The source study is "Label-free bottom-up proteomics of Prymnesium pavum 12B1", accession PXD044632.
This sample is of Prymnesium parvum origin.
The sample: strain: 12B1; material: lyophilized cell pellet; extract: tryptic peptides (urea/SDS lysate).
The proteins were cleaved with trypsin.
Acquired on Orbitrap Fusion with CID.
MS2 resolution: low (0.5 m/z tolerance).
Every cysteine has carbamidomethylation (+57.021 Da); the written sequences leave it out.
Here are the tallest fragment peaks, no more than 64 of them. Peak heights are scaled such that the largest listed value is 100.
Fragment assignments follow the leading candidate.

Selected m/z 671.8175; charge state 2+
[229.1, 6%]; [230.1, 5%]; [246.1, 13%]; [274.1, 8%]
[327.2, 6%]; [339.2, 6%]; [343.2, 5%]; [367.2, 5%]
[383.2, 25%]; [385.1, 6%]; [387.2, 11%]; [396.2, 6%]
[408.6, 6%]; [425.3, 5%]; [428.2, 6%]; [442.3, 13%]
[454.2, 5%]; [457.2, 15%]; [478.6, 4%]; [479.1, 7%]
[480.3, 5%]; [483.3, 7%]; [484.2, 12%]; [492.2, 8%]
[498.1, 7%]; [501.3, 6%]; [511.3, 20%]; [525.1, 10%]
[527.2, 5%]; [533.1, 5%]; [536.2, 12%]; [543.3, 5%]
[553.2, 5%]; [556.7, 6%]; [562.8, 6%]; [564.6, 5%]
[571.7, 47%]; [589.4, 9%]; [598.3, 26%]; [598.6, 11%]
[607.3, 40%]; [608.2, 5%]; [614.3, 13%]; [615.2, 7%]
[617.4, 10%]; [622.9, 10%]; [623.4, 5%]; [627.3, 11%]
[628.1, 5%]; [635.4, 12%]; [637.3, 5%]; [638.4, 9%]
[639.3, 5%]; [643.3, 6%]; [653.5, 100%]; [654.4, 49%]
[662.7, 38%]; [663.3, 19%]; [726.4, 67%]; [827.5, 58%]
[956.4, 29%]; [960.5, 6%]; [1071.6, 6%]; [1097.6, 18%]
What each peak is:
246.1 → y2 +AR
383.2 → y3 +H
511.3 → y4 +Q
598.3 → y5 +S
726.4 → y7 +GA
827.5 → y8 +T
956.4 → y9 +E
1071.6 → y10 +D
536.2 → y10 2+
571.7 → y11 2+ +A
387.2 → b4
617.4 → b6 +ET
960.5 → b10
1097.6 → b11 +H
229.1 → y2-NH3
498.1 → b5-H2O
662.7 → parent-H2O 2+
Candidate sequences:
#1 LSADETGASQHAR	confident, 99%
Modified residues: none
Formula: C53H87N19O22
Intensity explained: 44%
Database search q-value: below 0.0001
Taxon: Prymnesium parvum
Order taken from the database: L1-S2, G7-A8, A12-R13